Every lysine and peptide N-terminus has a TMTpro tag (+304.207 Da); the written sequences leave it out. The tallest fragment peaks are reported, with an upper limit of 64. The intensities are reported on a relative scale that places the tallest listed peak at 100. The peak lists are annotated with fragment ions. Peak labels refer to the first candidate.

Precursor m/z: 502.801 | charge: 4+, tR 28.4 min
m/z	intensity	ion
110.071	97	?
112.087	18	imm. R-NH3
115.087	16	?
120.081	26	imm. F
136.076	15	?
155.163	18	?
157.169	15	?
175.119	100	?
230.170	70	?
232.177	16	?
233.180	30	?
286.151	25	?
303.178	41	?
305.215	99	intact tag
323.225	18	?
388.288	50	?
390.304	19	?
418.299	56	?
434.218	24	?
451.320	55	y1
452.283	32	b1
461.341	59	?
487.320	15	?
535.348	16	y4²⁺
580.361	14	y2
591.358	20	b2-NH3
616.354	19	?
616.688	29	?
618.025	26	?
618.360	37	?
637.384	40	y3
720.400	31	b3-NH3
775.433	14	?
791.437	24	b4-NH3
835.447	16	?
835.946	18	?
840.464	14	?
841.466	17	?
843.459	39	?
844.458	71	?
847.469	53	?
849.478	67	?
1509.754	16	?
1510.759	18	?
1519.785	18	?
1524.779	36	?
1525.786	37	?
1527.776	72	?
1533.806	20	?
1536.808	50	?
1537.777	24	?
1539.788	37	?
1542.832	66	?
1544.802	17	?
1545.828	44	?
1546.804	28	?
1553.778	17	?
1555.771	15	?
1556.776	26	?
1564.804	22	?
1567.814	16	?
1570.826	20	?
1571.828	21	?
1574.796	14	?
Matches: {"FREAMKGEK": 0.90}
Modifications: only the fixed ones
Formula: C71[13C]21H153N17[15N]6O23S
Intensity explained: 18%
Cleavages seen: 5 of 8
From protein: Nuclear transcription factor Y subunit beta (NFYB, P25208)
Observed mass: 2007.175 Da
Residues whose order the peaks leave open: R2-M5

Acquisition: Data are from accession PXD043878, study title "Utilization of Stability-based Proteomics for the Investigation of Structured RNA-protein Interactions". Biological source: Homo sapiens. Sample conditions: strain: LNCaP; material: nuclear lysate. Enzyme used for proteolysis: trypsin. Precursors were fragmented using HCD; instrument: Orbitrap Exploris 480.